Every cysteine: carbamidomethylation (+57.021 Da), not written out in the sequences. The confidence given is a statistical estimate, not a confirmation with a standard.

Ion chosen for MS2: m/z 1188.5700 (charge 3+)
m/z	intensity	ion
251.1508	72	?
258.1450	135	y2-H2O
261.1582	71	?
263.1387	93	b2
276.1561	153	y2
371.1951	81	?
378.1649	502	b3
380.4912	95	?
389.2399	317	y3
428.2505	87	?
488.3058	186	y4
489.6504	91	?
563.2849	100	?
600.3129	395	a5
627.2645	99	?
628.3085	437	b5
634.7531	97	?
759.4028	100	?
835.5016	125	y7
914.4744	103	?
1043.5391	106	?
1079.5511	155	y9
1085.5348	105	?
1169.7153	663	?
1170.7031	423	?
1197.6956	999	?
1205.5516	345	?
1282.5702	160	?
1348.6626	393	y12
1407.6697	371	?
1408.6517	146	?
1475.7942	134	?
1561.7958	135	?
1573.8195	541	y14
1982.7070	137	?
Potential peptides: {"VYDLHGSCSYVLAQVCHPKPGDEDFSIVLEK isolated at M+1": "60%", "VYDLHGSCSYVLAQ[Deamidated]VCHPKPGDEDFSIVLEK": "30%"}
Source protein: IgGFc-binding protein (FCGBP, Q9Y6R7)
Organism: Homo sapiens
Measured neutral mass: 3562.688 Da (M+1 peak)

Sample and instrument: Sample source (organism): Homo sapiens. Sample details: material: colon mucosa biopsy (sigmoid); clinical group: healthy control; method: nanoLC C18, Q Exactive Plus, positive DDA, label-free. Digest: trypsin. Fragmentation method: HCD.